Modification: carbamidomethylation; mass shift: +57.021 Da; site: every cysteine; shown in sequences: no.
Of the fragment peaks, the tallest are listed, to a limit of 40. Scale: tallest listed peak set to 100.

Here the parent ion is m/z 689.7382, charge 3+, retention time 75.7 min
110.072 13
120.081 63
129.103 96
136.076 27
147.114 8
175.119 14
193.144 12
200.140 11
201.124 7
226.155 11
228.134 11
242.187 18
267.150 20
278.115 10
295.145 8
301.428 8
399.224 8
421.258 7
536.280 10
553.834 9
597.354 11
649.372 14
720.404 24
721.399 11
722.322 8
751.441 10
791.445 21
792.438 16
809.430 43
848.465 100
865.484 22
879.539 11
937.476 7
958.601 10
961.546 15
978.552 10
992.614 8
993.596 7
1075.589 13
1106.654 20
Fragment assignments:
y1 175.119
y3 421.258
y4 536.280
y5 649.372
y6 720.404
y7 791.445
y8 848.465
y9 961.546
y10 1075.589
b2 242.187
b8 879.539
b9 992.614
b10 1106.654
b10²⁺ 553.834
y15-NH3²⁺ 792.438
internal IN-CO 200.140
internal KP 226.155
internal IN 228.134
imm(F) 120.081
Assignment: IKPKPSVEINIGAALDFVR (prob. 0.99)
Modifications: none
Matched intensity: 53%
Bond coverage: 11 of 18
Source protein: Uncharacterized protein col6a3 isoform X1 (col6a3, A0AC58GGD6)
Residues: 301-319
Protein's organism: Danio rerio
Measured neutral mass: 2066.193 Da
Residues whose order the peaks leave open: I1-K2, P3-E8, F17-V18

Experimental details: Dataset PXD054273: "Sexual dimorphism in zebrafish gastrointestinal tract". Biological source: Danio rerio. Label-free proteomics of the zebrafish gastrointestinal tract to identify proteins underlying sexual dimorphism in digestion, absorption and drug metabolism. Experimental condition: material: gastrointestinal tract. Protease: trypsin. Spectra were recorded on Q Exactive HF using HCD fragmentation.